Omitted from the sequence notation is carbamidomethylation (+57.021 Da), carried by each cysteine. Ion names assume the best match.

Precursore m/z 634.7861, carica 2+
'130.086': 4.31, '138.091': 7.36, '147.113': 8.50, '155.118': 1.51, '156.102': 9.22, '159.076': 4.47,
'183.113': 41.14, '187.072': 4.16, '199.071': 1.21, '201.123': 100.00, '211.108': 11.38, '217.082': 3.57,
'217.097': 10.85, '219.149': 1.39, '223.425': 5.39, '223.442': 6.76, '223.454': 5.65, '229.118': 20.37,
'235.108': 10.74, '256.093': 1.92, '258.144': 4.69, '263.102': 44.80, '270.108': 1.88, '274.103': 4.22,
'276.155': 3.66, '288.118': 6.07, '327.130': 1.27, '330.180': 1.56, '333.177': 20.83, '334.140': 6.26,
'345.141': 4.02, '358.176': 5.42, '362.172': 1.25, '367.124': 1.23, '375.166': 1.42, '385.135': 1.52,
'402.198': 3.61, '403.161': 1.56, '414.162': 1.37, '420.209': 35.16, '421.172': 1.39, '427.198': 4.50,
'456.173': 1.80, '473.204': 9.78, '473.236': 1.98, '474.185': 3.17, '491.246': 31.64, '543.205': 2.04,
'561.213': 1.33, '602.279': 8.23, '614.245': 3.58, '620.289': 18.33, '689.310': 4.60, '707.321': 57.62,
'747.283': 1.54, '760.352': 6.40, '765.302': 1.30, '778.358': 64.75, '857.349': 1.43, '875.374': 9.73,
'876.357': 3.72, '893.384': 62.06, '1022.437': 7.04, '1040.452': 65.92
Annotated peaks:
147.113 y1 +K
276.155 y2 +E
333.177 y3 +G
420.209 y4 +S
491.246 y5 +A
620.289 y6 +E
707.321 y7 +S
778.358 y8 +A
893.384 y9 +D
1040.452 y10 +F
229.118 b2 +EV
130.086 y1-NH3
258.144 y2-H2O
402.198 y4-H2O
473.236 y5-H2O
602.279 y6-H2O
689.310 y7-H2O
760.352 y8-H2O
875.374 y9-H2O
876.357 y9-NH3
1022.437 y10-H2O
211.108 b2-H2O
358.176 b3-H2O
473.204 b4-H2O
201.123 a2
159.076 int(AS)
187.072 int(DA)
199.071 int(SE-H2O)
217.082 int(SE)
235.108 int(FD-CO)
256.093 int(DAS-H2O)
263.102 int(FD)
270.108 int(ASE-H2O)
274.103 int(DAS)
288.118 int(ASE)
334.140 int(FDA)
345.141 int(EASG)
362.172 int(VFD)
421.172 int(FDAS)
Proposed peptides: {"EVFDASEASGEK": "99%"}
PTMs: none; Precursor mass error: +0.6 ppm; Intensity explained: 85%; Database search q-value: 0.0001; Source protein: Leucine aminopeptidase 1 (KK1_031097, A0A151RXM3); Position in protein: 483-494; Precursor neutral mass: 1267.558 Da; Residues whose order the peaks leave open: E1-V2

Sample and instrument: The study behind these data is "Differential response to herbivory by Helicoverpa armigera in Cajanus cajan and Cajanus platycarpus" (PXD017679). The analysed material came from Cajanus cajan. For digestion, trypsin was used. Source instrument: Q Exactive HF.